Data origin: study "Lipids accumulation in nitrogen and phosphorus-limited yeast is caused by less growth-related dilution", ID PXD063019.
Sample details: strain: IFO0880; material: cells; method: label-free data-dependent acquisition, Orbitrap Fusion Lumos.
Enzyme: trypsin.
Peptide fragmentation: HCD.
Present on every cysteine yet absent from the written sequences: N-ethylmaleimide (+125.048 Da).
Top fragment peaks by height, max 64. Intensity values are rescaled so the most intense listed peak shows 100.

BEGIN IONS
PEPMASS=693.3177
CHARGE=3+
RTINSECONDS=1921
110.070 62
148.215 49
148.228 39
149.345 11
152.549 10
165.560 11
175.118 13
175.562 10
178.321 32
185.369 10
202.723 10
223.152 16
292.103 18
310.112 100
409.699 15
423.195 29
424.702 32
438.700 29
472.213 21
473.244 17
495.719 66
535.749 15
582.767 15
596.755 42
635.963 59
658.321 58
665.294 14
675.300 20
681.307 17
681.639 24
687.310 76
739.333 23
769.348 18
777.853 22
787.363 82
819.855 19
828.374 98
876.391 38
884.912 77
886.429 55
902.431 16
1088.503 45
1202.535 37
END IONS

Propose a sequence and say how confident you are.
DGHLTASGHNW[+15.9949]VEGQGSGPR (90%)

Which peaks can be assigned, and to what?
b3 = 310.112, y16(2+) = 828.374, y8 = 787.363, y17(2+) = 884.912, p-H2O(3+) = 687.310, b10(2+) = 495.719, immonium H = 110.070, y18(3+) = 635.963, y7 = 658.321, y9 = 886.429, y10 = 1088.503, b11(2+) = 596.755, b9 = 876.391, y11 = 1202.535, b4 = 423.195, b9(2+) = 438.700, b8 = 739.333, y15(2+) = 777.853, y16-NH3(2+) = 819.855, b3-H2O = 292.103, y8-H2O = 769.348, y5 = 473.244, y10-H2O(2+) = 535.749, y1 = 175.118